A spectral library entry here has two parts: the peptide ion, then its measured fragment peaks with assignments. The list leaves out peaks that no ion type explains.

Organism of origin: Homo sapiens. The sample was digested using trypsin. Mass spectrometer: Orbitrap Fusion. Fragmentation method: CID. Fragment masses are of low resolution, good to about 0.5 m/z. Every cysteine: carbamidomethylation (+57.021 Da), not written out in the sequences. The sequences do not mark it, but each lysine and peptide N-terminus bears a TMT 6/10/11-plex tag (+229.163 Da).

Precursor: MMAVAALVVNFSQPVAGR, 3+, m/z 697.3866
(459.3, 31) b7^2
(499.3, 86) y5
(500.3, 10) y5+i
(508.7, 52) b8^2
(558.4, 29) b9^2
(627.3, 24) y6
(679.4, 50) y13^2
(688.9, 100) b11^2
(796.6, 19) b13^2
(917.5, 18) b7
(930.1, 34) b16^2
Match confidence: 99%